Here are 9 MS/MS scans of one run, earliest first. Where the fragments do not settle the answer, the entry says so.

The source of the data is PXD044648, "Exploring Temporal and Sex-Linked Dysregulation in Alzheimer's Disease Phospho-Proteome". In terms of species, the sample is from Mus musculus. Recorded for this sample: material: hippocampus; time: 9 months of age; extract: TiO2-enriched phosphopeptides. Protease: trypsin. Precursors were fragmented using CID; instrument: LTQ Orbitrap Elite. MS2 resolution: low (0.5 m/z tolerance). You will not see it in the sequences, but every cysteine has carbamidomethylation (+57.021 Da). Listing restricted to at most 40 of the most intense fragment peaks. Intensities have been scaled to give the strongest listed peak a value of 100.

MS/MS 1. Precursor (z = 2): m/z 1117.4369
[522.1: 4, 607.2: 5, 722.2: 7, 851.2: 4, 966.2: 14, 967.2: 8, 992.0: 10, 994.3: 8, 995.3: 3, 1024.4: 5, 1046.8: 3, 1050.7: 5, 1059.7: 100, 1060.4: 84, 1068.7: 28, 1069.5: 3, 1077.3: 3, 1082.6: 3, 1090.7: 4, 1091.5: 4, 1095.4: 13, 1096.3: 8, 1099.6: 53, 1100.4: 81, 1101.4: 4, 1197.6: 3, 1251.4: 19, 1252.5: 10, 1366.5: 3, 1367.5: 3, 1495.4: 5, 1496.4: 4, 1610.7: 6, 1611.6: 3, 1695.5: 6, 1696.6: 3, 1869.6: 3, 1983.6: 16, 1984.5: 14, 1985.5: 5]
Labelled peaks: y5 (607.2), y9 (994.3), y10 (1095.4), y12 (1251.4), y16 (1695.5), y10-H2O (1077.3), b4-NH3 (522.1), b7-NH3 (851.2), b8-NH3 (966.2), b18-NH3 (1983.6), b18-H2O^2 (992.0), p-H3PO4^2 (1068.7), b8-NH3 M+1 (967.2), y10 M+1 (1096.3), y12 M+1 (1252.5), y16 M+1 (1696.6), b18-NH3 M+1 (1984.5)
Matches:
- QKS(+79.97)DAEEDGVTGSQDEEDSK (probable)
Protein's organism: Mus musculus
Observed mass: 2232.859 Da

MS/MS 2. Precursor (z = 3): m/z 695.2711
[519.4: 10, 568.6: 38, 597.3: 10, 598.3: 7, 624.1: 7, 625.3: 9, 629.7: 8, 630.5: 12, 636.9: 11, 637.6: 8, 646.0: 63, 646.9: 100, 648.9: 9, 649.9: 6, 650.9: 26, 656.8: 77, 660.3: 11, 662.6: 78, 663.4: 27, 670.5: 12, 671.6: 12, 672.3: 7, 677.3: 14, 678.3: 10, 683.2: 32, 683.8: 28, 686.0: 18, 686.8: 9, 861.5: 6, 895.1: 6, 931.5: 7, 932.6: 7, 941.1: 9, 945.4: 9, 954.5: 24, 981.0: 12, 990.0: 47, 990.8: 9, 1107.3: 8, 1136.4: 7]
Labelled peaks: b15^2 (861.5), b17^2 (954.5), b18^2 (990.0), y7-H2O (672.3), b9-H3PO4 (931.5), b12-H3PO4^2 (648.9), b17-H2O^2 (945.4), b18-H3PO4^2 (941.1), b18-H2O^2 (981.0), p-H3PO4^3 (662.6)
Matches:
- KPASVS(+79.97)PTT(+79.97)PTS(+79.97)PTEGEAS (outside chance)
- KPAS(+79.97)VS(+79.97)PTTPTS(+79.97)PTEGEAS (outside chance)
The doubt is over which residue is modified.
Observed mass: 2082.791 Da

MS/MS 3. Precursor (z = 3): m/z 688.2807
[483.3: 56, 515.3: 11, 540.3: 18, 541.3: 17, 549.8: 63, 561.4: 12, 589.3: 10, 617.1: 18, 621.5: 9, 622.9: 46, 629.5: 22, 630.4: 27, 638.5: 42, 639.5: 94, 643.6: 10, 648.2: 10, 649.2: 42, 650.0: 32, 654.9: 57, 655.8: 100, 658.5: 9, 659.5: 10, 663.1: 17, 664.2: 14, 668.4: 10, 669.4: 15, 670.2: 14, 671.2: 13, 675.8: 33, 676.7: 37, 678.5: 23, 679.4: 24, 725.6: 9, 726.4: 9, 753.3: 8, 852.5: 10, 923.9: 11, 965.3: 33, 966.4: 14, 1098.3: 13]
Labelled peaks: y5 (515.3), y7 (753.3), y9 (965.3), y9^2 (483.3), y10^2 (540.3), b9 (1098.3), b10-H2O^2 or b5-H3PO4 (589.3), p-H3PO4^3 (655.8)
Matches:
- KS(+79.97)HSS(+79.97)PSLNPDAS(+79.97)PVTAK (outside chance)
- KSHS(+79.97)S(+79.97)PSLNPDAS(+79.97)PVTAK (outside chance)
- KSHSS(+79.97)PS(+79.97)LNPDAS(+79.97)PVTAK (outside chance)
- KS(+79.97)HS(+79.97)SPSLNPDAS(+79.97)PVTAK (outside chance)
The doubt is over which residue is modified.
Observed mass: 2061.820 Da

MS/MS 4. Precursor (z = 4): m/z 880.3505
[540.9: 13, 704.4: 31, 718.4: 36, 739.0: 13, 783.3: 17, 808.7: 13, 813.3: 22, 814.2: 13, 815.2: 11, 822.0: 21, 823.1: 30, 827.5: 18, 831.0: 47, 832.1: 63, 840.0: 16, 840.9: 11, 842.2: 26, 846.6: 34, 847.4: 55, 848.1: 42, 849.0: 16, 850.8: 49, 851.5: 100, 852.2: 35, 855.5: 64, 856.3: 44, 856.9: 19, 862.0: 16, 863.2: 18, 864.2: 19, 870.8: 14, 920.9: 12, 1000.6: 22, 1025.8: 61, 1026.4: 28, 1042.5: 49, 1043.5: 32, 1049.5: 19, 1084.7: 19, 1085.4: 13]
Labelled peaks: y7 (813.3), y12^2 (718.4), y14^2 (840.0), b15^2 (920.9), b17^2 (1042.5), y21^3 or b7-H3PO4 (827.5), y7 M+1 (814.2)
Matches:
- TEDERIT(+79.97)NHEDGS(+79.97)PVNEPNETT(+79.97)PLTEPEK (outside chance)
- T(+79.97)EDERITNHEDGS(+79.97)PVNEPNETT(+79.97)PLTEPEK (outside chance)
- TEDERIT(+79.97)NHEDGS(+79.97)PVNEPNET(+79.97)TPLTEPEK (outside chance)
- T(+79.97)EDERITNHEDGS(+79.97)PVNEPNET(+79.97)TPLTEPEK (outside chance)
The doubt is over which residue is modified.
Observed mass: 3517.373 Da

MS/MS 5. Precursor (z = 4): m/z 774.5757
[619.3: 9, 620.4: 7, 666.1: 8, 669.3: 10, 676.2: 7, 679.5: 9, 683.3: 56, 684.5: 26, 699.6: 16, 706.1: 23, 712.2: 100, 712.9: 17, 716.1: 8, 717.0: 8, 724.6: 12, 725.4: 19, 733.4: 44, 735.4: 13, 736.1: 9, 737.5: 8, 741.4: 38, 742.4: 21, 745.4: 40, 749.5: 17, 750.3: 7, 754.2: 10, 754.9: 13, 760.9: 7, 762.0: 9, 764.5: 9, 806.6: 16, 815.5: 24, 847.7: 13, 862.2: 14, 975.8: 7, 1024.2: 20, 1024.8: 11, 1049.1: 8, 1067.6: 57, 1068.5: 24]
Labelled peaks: y5 (619.3), y7 (862.2), y14^2 (815.5), b12^2 (669.3), b13^2 (733.4), b19^2 (1067.6)
Matches:
- TSRGS(+79.97)EPDDAQLQPPEDDDVNEDTVER selected as M+1 (outside chance)
- TS(+79.97)RGSEPDDAQLQPPEDDDVNEDTVER selected as M+1 (outside chance)
- T(+79.97)SRGSEPDDAQLQPPEDDDVNEDTVER selected as M+1 (outside chance)
The doubt is over which residue is modified.
Observed mass: 3094.274 Da (M+1 peak)

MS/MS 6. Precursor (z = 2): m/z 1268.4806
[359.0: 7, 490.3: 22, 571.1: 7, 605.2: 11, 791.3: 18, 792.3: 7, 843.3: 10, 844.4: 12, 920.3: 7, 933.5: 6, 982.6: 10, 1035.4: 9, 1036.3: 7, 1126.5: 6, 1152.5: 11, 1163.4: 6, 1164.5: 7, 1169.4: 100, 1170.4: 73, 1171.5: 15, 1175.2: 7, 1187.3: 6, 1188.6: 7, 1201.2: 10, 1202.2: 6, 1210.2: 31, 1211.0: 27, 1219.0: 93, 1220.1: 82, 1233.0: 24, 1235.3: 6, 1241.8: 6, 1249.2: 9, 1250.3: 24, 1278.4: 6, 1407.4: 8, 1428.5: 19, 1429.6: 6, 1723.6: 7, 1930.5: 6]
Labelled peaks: y3 (359.0), y4 (490.3), y5 (605.2), y6 (791.3), y7 (920.3), y8 (1035.4), y9 (1163.4), y10 (1278.4), y11 (1407.4), b16 (1930.5), b6-H3PO4 (571.1), p-H3PO4^2 (1219.0), y6 M+1 (792.3), y8 M+1 (1036.3)
Matches:
- S(+79.97)VDTSVQTDDEDQDEWDMPSR selected as M+1 (outside chance)
- SVDTS(+79.97)VQTDDEDQDEWDMPSR selected as M+1 (outside chance)
- SVDTSVQT(+79.97)DDEDQDEWDMPSR selected as M+1 (outside chance)
- SVDT(+79.97)SVQTDDEDQDEWDMPSR selected as M+1 (outside chance)
The doubt is over which residue is modified.
Protein's organism: Mus musculus
Observed mass: 2534.947 Da (M+1 peak)

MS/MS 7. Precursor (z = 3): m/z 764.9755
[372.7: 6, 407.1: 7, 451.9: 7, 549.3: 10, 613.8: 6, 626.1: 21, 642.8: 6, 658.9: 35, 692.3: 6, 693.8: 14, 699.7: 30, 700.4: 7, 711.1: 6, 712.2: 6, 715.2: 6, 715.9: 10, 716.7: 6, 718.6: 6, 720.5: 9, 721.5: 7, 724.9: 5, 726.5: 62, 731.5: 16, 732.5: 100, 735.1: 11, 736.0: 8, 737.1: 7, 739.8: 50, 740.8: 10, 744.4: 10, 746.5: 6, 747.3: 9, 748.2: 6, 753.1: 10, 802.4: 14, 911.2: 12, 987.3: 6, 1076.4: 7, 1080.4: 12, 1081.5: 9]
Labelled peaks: no assignments
Matches: unidentified
Observed mass: 2291.905 Da

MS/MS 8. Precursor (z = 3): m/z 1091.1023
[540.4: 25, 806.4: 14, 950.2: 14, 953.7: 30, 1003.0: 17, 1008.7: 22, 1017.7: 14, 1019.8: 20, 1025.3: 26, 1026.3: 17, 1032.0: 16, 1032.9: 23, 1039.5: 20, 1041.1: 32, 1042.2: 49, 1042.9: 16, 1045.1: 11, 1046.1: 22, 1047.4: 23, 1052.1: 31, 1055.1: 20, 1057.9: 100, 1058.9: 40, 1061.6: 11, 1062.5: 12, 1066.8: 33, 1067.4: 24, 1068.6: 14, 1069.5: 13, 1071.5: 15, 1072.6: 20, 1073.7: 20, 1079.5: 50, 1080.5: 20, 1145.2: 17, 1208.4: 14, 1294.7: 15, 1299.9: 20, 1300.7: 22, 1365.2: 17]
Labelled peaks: y10 (1079.5), y10^2 (540.4), y16^2 (806.4), y18^2 (953.7), y19^2 (1017.7), b11 (1365.2), b20^2 (1145.2), y10-H2O (1061.6), y10-NH3 (1062.5), y19-H2O^2 (1008.7), b24-H3PO4^2 (1294.7), p-H3PO4^3 (1057.9), y10 M+1 (1080.5)
Matches:
- LDS(+79.97)DS(+79.97)DEEDAQFFSMASGVPQTPAPEPSR selected as M+1 (outside chance)
- LDS(+79.97)DSDEEDAQFFSMAS(+79.97)GVPQTPAPEPSR selected as M+1 (outside chance)
- LDSDS(+79.97)DEEDAQFFSMAS(+79.97)GVPQTPAPEPSR selected as M+1 (outside chance)
The doubt is over which residue is modified.
Observed mass: 3270.285 Da (M+1 peak)

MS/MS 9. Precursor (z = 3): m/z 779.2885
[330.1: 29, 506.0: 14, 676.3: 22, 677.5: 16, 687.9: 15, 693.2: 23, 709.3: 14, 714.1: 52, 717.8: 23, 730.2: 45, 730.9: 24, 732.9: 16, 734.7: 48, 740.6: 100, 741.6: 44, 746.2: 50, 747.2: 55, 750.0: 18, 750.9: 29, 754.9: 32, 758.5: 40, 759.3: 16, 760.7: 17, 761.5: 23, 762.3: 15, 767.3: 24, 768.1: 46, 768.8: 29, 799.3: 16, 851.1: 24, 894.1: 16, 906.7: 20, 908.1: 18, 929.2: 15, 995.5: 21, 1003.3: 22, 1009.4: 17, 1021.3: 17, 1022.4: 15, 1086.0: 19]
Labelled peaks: y6 (740.6), y16^2 (908.1), y12-H2O^2 (732.9), p-H3PO4^3 (746.2), y6 M+1 (741.6)
Matches:
- FEDEGAGFEESS(+79.97)ETGDYEEK selected as M+1 (outside chance)
- FEDEGAGFEES(+79.97)SETGDYEEK selected as M+1 (outside chance)
- FEDEGAGFEESSET(+79.97)GDYEEK selected as M+1 (outside chance)
- FEDEGAGFEESSETGDY(+79.97)EEK selected as M+1 (outside chance)
The doubt is over which residue is modified.
Observed mass: 2334.844 Da (M+1 peak)